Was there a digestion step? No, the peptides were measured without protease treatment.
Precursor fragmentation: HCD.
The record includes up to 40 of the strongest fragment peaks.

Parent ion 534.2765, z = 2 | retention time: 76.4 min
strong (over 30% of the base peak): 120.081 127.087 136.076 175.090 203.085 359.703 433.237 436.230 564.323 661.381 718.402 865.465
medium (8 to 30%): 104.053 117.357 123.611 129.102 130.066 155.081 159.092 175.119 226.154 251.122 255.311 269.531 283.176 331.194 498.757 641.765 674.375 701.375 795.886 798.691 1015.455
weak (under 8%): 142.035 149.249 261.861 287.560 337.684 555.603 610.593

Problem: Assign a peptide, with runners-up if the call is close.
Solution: AMFGPKGFGR, probability 99%

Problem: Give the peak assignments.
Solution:
* 104.053 = imm M
* 120.081 = imm F
* 127.087 = int. GP-CO
* 155.081 = int. GP
* 175.090 = a(2)
* 175.119 = y(1)
* 203.085 = b(2)
* 226.154 = int. PK
* 283.176 = int. GPK
* 331.194 = y(6)++
* 359.703 = y(7)++
* 433.237 = y(8)++
* 436.230 = y(4)
* 498.757 = y(9)++
* 564.323 = y(5)
* 661.381 = y(6)
* 701.375 = y(7)-NH3
* 718.402 = y(7)
* 865.465 = y(8)